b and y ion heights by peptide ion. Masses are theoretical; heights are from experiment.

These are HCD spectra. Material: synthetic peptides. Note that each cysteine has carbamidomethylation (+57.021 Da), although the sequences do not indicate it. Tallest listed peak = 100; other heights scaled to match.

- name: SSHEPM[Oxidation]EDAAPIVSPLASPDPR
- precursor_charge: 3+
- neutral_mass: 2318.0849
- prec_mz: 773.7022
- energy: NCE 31
# m/z | I(rel) | Annotation
175.119 | 8 | y1
272.172 | 100 | y2
286.145 | 2 | y5^2+
312.130 | 1 | b3
426.732 | 4 | y8^2+
441.173 | 6 | b4
465.169 | 4 | b8^2+
470.248 | 2 | y9^2+
484.251 | 3 | y4
500.687 | 7 | b9^2+
536.206 | 5 | b10^2+
571.283 | 8 | y5
584.732 | 14 | b11^2+
624.851 | 2 | y12^2+
641.274 | 3 | b12^2+
642.321 | 9 | y6
685.261 | 2 | b6
734.325 | 2 | b14^2+
755.405 | 5 | y7
782.851 | 1 | b15^2+
814.304 | 1 | b7
852.457 | 37 | y8
929.331 | 3 | b8
939.489 | 25 | y9
1000.368 | 7 | b9
1038.558 | 13 | y10
1071.405 | 35 | b10
1151.642 | 2 | y11
1248.695 | 8 | y12
1281.542 | 5 | b12
1380.610 | 1 | b13
1467.642 | 1 | b14

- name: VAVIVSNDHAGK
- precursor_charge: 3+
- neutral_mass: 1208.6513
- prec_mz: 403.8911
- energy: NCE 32
# m/z | I(rel) | Annotation
147.113 | 7 | y1
171.113 | 75 | b2
204.134 | 6 | y2
270.181 | 12 | b3
275.171 | 12 | y3
321.154 | 2 | y6^2+
364.670 | 12 | y7^2+
383.265 | 3 | b4
412.230 | 25 | y4
414.204 | 13 | y8^2+
470.746 | 4 | y9^2+
527.257 | 8 | y5
641.300 | 15 | y6
728.332 | 100 | y7
827.401 | 66 | y8
940.485 | 13 | y9

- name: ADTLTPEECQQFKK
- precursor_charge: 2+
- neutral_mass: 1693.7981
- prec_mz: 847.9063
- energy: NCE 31
# m/z | I(rel) | Annotation
147.113 | 3 | y1
187.071 | 4 | b2
275.208 | 4 | y2
288.119 | 32 | b3
401.203 | 8 | b4
422.276 | 3 | y3
484.237 | 12 | y7^2+
502.251 | 14 | b5
548.758 | 1 | y8^2+
550.335 | 3 | y4
597.285 | 32 | y9^2+
647.808 | 14 | y10^2+
678.393 | 2 | y5
754.874 | 3 | y12^2+
838.424 | 6 | y6
967.467 | 8 | y7
1096.509 | 4 | y8
1193.562 | 100 | y9
1294.610 | 20 | y10
1407.694 | 2 | y11

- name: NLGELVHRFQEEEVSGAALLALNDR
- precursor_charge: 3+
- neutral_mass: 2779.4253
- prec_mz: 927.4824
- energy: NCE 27
# m/z | I(rel) | Annotation
175.119 | 21 | y1
228.134 | 29 | b2
404.189 | 13 | y3
414.198 | 8 | b4
517.273 | 19 | y4
527.282 | 11 | b5
588.310 | 45 | y5
597.823 | 9 | b10^2+
626.351 | 8 | b6
662.344 | 14 | b11^2+
701.394 | 46 | y6
726.865 | 21 | b12^2+
763.410 | 6 | b7
791.386 | 100 | b13^2+
814.478 | 35 | y7
840.921 | 67 | b14^2+
884.437 | 22 | b15^2+
885.515 | 39 | y8
912.947 | 29 | b16^2+
919.511 | 12 | b8
948.466 | 51 | b17^2+
956.552 | 14 | y9
983.984 | 41 | b18^2+
1009.519 | 29 | y18^2+
1013.574 | 34 | y10
1040.526 | 37 | b19^2+
1078.048 | 37 | y19^2+
1097.069 | 20 | b20^2+
1100.606 | 78 | y11
1127.582 | 24 | y20^2+
1132.587 | 16 | b21^2+
1184.124 | 13 | y21^2+
1189.129 | 9 | b22^2+
1194.638 | 5 | b10
1199.674 | 17 | y12
1248.646 | 9 | y22^2+
1277.156 | 29 | y23^2+
1303.664 | 8 | b24^2+
1328.717 | 6 | y13

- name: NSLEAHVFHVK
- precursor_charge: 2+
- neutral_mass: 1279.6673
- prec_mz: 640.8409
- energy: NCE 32
# m/z | I(rel) | Annotation
147.113 | 61 | y1
202.082 | 100 | b2
246.181 | 66 | y2
315.166 | 68 | b3
383.240 | 55 | y3
383.722 | 19 | y6^2+
419.240 | 22 | y7^2+
444.209 | 24 | b4
483.761 | 18 | y8^2+
515.246 | 8 | b5
518.254 | 63 | b9^2+
530.309 | 81 | y4
540.303 | 48 | y9^2+
567.788 | 12 | b10^2+
583.819 | 43 | y10^2+
629.377 | 50 | y5
652.305 | 33 | b6
751.373 | 32 | b7
766.436 | 68 | y6
837.473 | 78 | y7
898.442 | 38 | b8
966.516 | 83 | y8
1035.501 | 27 | b9
1079.600 | 29 | y9
1134.569 | 8 | b10
1166.632 | 4 | y10

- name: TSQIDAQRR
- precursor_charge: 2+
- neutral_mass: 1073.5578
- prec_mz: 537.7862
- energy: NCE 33
# m/z | I(rel) | Annotation
175.119 | 57 | y1
189.087 | 11 | b2
265.662 | 100 | y4^2+
317.146 | 15 | b3
323.175 | 9 | y5^2+
379.717 | 6 | y6^2+
443.746 | 29 | y7^2+
487.262 | 41 | y8^2+
530.316 | 37 | y4
545.257 | 12 | b5
645.343 | 15 | y5
758.427 | 9 | y6
900.453 | 23 | b8

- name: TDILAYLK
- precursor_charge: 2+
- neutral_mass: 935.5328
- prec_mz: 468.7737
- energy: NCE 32
# m/z | I(rel) | Annotation
147.113 | 24 | y1
217.082 | 83 | b2
260.197 | 40 | y2
330.166 | 18 | b3
423.260 | 37 | y3
443.250 | 1 | b4
494.297 | 74 | y4
514.287 | 1 | b5
607.381 | 100 | y5
720.465 | 81 | y6
835.492 | 31 | y7